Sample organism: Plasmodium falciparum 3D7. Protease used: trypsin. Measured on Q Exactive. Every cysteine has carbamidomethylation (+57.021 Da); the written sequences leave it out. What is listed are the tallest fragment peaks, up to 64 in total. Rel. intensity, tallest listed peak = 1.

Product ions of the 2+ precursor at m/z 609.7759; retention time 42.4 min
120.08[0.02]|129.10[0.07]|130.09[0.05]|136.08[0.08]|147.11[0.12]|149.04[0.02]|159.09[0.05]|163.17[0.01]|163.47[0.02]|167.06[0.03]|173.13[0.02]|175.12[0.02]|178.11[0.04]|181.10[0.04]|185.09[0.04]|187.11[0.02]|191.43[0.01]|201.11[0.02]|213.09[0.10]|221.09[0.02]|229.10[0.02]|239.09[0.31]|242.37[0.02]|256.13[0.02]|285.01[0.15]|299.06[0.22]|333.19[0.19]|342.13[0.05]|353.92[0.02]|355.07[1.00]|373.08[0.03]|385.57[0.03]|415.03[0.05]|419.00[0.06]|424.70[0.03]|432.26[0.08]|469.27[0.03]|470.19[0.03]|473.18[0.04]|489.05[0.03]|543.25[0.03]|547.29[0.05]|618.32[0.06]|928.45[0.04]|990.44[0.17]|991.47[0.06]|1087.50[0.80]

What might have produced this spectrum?
MPDEQADVWK
Conf.: confident, 99%

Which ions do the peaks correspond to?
{"y1-H2O": 129.10, "y1-NH3": 130.09, "y1": 147.11, "imm. W": 159.09, "a2": 201.11, "b2": 229.10, "y2": 333.19, "int(PDE)": 342.13, "y3": 432.26, "int(PDEQ)": 470.19, "b4": 473.18, "y4": 547.29, "y5": 618.32, "y8": 990.44, "y9": 1087.50}

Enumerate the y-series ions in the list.
y1, y2, y3, y4, y5, y8 and y9.

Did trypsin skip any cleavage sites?
Missed cleavages: none.

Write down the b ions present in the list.
b2 and b4.